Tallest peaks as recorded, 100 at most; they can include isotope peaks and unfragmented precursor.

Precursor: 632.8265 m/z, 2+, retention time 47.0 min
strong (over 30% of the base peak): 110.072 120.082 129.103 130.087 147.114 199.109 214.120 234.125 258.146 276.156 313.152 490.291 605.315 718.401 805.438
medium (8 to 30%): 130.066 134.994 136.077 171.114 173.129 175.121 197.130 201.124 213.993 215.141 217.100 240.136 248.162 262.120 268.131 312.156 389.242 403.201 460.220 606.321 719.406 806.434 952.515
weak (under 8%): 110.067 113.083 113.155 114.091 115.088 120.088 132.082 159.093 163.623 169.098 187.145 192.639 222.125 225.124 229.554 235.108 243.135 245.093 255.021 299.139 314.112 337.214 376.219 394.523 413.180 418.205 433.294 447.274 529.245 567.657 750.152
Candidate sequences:
#1 (ac)-GVNFSLDTIEK [confident, 99%]
PTMs: acetylation on the N-terminus; Formula: C56H89N13O20; Source protein: Cerebral dopamine neurotrophic factor (CDNF, Q49AH0); Location: 55-65; Residues whose order the peaks leave open: G1-V2
Ions assigned: 199.109 -> b2, 214.120 -> internal VN, 805.438 -> y7, 129.103 -> y1-H2O, 120.082 -> F immonium, 313.152 -> b3, 718.401 -> y6, 490.291 -> y4, 258.146 -> y2-H2O, 234.125 -> internal NF-CO, 605.315 -> y5, 130.087 -> y1-NH3, 147.114 -> y1, 276.156 -> y2, 460.220 -> b4, 215.141 -> internal TI, 806.434 -> y7 13C, 201.124 -> internal SL, 197.130 -> internal TI-H2O, 606.321 -> y5 13C, 952.515 -> y8, 262.120 -> internal NF, 719.406 -> y6 13C, 171.114 -> a2, 217.100 -> internal FS-H2O, 173.129 -> internal SL-CO, 389.242 -> y3, 235.108 -> internal FS, 187.145 -> internal TI-CO, 529.245 -> b5-H2O, 243.135 -> internal IE, 225.124 -> internal IE-H2O

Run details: Organism of origin: Homo sapiens. The sample was digested using trypsin. Fragment ions were generated by HCD.